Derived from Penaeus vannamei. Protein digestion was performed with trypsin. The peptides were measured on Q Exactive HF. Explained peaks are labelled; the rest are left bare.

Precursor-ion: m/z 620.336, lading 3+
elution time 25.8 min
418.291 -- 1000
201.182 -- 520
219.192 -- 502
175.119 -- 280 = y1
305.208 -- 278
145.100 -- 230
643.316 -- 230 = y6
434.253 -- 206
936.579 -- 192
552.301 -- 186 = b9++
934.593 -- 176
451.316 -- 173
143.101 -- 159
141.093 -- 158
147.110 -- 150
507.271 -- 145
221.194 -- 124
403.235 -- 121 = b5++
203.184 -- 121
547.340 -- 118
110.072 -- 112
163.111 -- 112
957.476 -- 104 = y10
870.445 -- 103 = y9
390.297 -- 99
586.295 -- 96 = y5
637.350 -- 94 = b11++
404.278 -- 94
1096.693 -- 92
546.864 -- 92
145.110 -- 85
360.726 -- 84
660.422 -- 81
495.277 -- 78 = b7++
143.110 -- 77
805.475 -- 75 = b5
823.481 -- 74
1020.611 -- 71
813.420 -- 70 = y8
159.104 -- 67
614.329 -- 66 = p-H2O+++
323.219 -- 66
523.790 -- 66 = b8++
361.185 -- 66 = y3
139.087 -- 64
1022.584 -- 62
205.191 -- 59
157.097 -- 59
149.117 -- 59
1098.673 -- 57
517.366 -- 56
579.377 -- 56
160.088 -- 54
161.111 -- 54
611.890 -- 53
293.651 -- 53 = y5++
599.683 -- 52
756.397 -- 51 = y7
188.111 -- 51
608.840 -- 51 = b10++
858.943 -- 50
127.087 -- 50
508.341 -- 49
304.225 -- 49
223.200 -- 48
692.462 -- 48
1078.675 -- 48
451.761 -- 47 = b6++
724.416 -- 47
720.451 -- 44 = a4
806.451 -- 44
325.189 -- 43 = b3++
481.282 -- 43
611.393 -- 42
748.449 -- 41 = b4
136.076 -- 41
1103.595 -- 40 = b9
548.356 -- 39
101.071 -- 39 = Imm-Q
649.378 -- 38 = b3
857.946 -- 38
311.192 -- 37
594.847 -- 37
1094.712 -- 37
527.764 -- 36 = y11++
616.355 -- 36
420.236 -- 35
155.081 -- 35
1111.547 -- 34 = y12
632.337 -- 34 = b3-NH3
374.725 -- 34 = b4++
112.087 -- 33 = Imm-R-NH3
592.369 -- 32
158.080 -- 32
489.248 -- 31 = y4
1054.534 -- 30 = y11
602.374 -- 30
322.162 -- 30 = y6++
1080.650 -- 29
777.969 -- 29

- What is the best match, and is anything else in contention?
  * (+304.21)-RGMVGPSGGLGPQGER [99%]

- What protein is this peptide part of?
  Fibril-forming collagen alpha chain-like (C7M84_006818, A0A423TE44), residues 696 to 711 (not unique: other genes encoding it, 1).

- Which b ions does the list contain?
  b3, b4, b5, b6, b7, b8, b9, b10 and b11.

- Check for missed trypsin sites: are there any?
  1 (after R1).

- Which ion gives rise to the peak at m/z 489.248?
  The m/z 489.248 peak is y4, meaning the last 4 residues (QGER), charge 1+.